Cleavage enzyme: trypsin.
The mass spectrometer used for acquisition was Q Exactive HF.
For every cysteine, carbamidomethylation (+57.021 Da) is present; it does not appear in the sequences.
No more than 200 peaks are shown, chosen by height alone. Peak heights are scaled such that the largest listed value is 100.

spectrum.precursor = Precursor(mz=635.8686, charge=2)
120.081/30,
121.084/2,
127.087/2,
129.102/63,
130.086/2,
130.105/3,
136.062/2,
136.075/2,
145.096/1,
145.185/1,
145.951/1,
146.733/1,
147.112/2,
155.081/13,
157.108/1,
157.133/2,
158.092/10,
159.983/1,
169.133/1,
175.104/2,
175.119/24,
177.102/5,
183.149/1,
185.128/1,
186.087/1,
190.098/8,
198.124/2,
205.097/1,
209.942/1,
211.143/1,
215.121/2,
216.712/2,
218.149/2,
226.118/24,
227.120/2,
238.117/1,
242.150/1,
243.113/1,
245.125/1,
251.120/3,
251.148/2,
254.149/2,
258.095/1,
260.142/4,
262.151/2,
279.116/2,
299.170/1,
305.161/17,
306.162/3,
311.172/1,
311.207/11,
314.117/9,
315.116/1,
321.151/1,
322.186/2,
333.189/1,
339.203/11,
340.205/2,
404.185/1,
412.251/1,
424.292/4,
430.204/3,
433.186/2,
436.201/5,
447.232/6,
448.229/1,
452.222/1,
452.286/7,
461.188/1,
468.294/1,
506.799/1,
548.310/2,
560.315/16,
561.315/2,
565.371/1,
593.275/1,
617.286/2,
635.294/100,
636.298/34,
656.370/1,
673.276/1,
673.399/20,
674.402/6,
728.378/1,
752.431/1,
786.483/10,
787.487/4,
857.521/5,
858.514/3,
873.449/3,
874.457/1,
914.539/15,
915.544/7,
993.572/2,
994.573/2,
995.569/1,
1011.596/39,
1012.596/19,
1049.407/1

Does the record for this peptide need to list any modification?
None.

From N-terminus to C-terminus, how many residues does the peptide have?
12 residues in total.

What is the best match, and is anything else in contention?
MKPGAILINASR, 99%

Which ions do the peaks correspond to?
175.12 = y1 | 262.15 = y2 | 333.19 = y3 | 447.23 = y4 | 560.32 = y5 | 673.40 = y6 | 786.48 = y7 | 857.52 = y8 | 914.54 = y9 | 1011.60 = y10 | 260.14 = b2 | 157.11 = y1-18 | 158.09 = y1-17 | 245.13 = y2-17 | 430.20 = y4-17 | 656.37 = y6-17 | 994.57 = y10-17 | 226.12 = int(PGA) | 242.15 = int(GAI) | 299.17 = int(INA) | 339.20 = int(PGAI) | 452.29 = int(PGAIL) | 565.37 = int(PGAILI) | 227.12 = int(PGA) 13C | 340.21 = int(PGAI) 13C | 561.32 = y5 13C | 674.40 = y6 13C | 787.49 = y7 13C | 915.54 = y9 13C | 995.57 = y10-17 13C | 1012.60 = y10 13C